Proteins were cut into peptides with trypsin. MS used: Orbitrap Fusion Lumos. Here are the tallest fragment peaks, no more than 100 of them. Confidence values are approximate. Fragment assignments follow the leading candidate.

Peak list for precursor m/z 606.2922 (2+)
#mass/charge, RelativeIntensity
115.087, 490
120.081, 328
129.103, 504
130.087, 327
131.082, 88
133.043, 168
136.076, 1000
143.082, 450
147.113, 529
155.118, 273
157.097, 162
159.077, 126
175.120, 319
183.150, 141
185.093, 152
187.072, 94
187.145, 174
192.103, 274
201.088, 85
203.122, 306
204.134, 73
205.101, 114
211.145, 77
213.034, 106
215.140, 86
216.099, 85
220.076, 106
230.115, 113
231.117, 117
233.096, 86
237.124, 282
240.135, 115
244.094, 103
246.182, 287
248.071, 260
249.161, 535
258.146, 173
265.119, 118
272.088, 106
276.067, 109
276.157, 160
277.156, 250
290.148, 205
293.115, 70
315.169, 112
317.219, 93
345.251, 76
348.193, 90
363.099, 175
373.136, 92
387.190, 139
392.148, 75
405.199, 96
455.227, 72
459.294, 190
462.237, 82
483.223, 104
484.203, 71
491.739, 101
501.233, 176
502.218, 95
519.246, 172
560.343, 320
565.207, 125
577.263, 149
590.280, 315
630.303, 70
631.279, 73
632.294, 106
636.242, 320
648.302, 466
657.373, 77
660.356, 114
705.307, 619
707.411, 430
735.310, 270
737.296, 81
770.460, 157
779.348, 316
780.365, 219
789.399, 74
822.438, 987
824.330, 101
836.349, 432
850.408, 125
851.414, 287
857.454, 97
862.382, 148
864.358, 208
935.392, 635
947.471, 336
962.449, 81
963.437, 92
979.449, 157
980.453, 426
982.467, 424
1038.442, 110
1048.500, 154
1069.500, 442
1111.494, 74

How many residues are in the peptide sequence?
11 residues in total.

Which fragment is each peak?
a2: 115.09
immonium F: 120.08
y1-H2O: 129.10
y1-NH3: 130.09
immonium C(cam): 133.04
b2: 143.08
y1: 147.11
b3: 230.12
y2: 246.18
TNV internal: 315.17
y3: 345.25
SC[Carbamidomethyl]D internal: 363.10
y4: 459.29
FTNV internal: 462.24
y8-NH3++: 483.22
y8++: 491.74
y5: 560.34
y6: 707.41
y7: 822.44
y8: 982.47
y9: 1069.50

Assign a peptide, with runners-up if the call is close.
AASC[Carbamidomethyl]DFTNVVK
Chance of being right: 99%
Apparently also in the isolation window: KQEDFMTTMDANEEK, charge 3, m/z 606.27; its peaks: y2 276.16, y3 405.20, b4 501.23, y4 519.25, y5 590.28, b5 648.30, y6 705.31, y7 836.35, y9 1038.44